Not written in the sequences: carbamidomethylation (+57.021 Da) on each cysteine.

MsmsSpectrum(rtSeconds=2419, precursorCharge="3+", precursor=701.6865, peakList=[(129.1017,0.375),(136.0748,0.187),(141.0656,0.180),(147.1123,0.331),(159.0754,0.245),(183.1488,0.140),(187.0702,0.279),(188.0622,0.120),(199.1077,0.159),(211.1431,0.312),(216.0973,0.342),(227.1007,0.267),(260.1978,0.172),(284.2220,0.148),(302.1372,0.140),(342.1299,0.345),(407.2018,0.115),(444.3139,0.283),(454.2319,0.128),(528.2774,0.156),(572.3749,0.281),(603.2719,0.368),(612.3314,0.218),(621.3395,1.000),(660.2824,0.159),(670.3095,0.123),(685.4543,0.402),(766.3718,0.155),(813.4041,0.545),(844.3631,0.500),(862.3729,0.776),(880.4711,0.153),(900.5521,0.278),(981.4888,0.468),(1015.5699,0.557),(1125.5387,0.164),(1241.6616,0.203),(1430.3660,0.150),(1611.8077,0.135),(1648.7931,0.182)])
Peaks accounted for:
147.1123: y1
260.1978: y2
444.3139: y4
572.3749: y5
685.4543: y6
900.5521: y8
1015.5699: y9
1241.6616: y11
621.3395: y11++
187.0702: b2
660.2824: b6
862.3729: b8
129.1017: y1-H2O
612.3314: y11-H2O++
844.3631: b8-H2O
159.0754: a2
199.1077: int TP
216.0973: int SQ
227.1007: int PE
342.1299: int PED
What it could be:
1. GESEKETTPEDSQLQALLK: 99%
PTMs: none
Theoretical neutral mass: 2102.0379 Da
Precursor mass error: -0.1 ppm
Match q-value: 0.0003
Organism: Caenorhabditis elegans
Observed mass: 2102.038 Da
Residues whose order the peaks leave open: G1-E2, S3-E6, P9-E10, S12-Q13, A16-L17

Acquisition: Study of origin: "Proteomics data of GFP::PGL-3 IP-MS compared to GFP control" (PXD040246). Organism: Caenorhabditis elegans. Sample details: material: embryos; treatment: heat stress (26 °C); extract: GFP-Trap immunoprecipitation. The protein sample was treated with trypsin for digestion. The spectra come from Orbitrap Exploris 480, and fragmentation was by HCD.